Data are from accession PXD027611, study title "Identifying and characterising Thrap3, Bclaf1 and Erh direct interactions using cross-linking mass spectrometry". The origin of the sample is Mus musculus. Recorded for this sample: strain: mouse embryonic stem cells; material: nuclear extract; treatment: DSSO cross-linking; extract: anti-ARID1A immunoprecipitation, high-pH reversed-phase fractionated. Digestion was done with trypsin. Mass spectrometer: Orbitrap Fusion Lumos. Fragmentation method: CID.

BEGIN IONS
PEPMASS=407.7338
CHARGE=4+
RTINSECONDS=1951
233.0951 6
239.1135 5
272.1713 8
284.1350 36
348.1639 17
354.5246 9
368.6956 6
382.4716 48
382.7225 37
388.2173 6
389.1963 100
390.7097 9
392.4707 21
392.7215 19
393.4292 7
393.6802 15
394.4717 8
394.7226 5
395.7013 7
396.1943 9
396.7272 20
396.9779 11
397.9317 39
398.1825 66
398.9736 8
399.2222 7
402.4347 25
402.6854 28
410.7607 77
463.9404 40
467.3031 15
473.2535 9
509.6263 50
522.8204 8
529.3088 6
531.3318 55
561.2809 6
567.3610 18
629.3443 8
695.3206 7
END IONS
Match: THRGDQLPRPVVPR
Probability correct: 0.99
Other possibilities: none found
Modifications: none
Elemental formula: C70H118N26O19
Explained intensity: 51%
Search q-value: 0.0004
Precursor neutral mass: 1626.906 Da
Residues whose order the peaks leave open: R3-D5, P8-R9, P10-V11, P13-R14
Fragment assignments: 410.7607 y7^2 | 531.3318 y9^2 | 509.6263 y13^3 | 382.4716 y13^4 | 463.9404 y12^3 | 382.7225 y13^4 13C | 284.1350 b5^2 | 567.3610 y5 | 348.1639 b6^2 | 467.3031 y8^2 | 396.1943 b7-NH3^2 | 354.5246 b9^3 | 522.8204 y9-NH3^2 | 272.1713 y2 | 629.3443 b11^2 | 695.3206 b6 | 395.7013 b7-H2O^2 | 239.1135 b2